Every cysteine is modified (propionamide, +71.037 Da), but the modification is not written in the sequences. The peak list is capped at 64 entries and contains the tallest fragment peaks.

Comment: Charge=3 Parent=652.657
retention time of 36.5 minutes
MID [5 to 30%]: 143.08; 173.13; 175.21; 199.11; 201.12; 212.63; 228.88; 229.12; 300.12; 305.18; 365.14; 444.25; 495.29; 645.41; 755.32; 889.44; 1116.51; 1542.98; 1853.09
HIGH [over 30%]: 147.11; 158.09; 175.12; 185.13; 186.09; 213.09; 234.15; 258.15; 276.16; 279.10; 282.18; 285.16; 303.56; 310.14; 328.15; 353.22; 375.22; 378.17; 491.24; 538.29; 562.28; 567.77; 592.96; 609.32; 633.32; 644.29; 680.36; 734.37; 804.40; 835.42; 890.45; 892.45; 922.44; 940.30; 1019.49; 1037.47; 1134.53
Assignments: 147.11 [y(1)+], 234.15 [y(2)+], 305.18 [y(3)+], 491.24 [y(5)+], 562.28 [y(6)+], 633.32 [y(7)+], 734.37 [y(8)+], 835.42 [y(9)+], 922.44 [y(10)+], 1037.47 [y(11)+], 1134.53 [y(12)+], 567.77 [y(12)++], 143.08 [b(2)+], 680.36 [b(7)+], 1116.51 [y(12)-H2O+], 282.18 [internal PLA], 300.12 [internal PDS], 310.14 [internal PTE-H2O], 328.15 [internal PTE], 353.22 [internal PLAA], 538.29 [internal PTEPL], 609.32 [internal PTEPLA]
ID: AAPTEPLAAPDSTTAAGEASK [firm]
PTMs: none | Formula: C82H134N22O33 | Calculated monoisotopic mass: 1954.9484 Da | Share of listed intensity explained: 48% | Cleavages seen: 13 of 20 | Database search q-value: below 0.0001 | Protein match: Triokinase/FMN cyclase (TKFC, Q58DK4) | Protein's organism: Bos taurus | Neutral mass: 1954.949 Da | Order not fixed by the main ion series: P3-L7, G17-E18

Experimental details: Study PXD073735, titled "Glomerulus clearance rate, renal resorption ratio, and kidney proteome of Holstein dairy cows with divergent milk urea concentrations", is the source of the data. The sample was obtained from Bos taurus. Sample conditions: strain: German Holstein; material: kidney cortex and medulla; medium: total mixed ration, 15% crude protein. The proteins underwent trypsin digestion. The instrument was Q Exactive HF.